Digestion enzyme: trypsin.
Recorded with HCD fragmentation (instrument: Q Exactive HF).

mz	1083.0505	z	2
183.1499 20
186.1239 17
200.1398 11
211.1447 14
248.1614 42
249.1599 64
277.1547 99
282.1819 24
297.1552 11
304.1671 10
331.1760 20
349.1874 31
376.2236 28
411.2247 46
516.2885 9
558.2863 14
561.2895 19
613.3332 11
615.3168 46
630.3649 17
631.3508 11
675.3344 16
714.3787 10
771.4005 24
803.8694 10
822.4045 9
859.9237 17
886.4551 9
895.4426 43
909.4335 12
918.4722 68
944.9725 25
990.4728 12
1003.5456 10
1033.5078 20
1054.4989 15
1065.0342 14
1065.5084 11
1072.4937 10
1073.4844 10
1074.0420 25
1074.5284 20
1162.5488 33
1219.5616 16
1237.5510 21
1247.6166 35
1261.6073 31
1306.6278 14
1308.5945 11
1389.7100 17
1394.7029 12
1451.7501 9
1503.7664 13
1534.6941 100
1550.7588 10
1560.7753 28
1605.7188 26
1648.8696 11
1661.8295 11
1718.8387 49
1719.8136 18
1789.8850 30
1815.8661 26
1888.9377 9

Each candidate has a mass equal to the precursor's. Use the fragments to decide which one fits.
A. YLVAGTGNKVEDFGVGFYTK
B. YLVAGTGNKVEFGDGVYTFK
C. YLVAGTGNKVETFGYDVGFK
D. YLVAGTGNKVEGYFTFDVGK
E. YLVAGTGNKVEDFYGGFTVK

Best fit: A
Ion types: b and y; matched: 26 for A, 18 for B, 16 for C, 16 for D and 20 for E.

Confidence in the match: confident, 99%
Interpreted peaks:
y_2	248.1614
a_2	249.1599
b_2	277.1547
internal FGV	304.1671
b_3	376.2236
y_3	411.2247
y_4	558.2863
y_5	615.3168
y_6	714.3787
y_7	771.4005
y_15-H2O(2+)	822.4045
y_16(2+)	859.9237
y_17(2+)	895.4426
y_8	918.4722
y_18(2+)	944.9725
b_10	1003.5456
y_9	1033.5078
prec-H2O(2+)	1074.0420
prec-NH3(2+)	1074.5284
y_10	1162.5488
b_12	1247.6166
y_11	1261.6073
y_12	1389.7100
b_13	1394.7029
y_13	1503.7664
b_15	1550.7588
y_14	1560.7753
y_15	1661.8295
y_16	1718.8387
y_17	1789.8850
y_18	1888.9377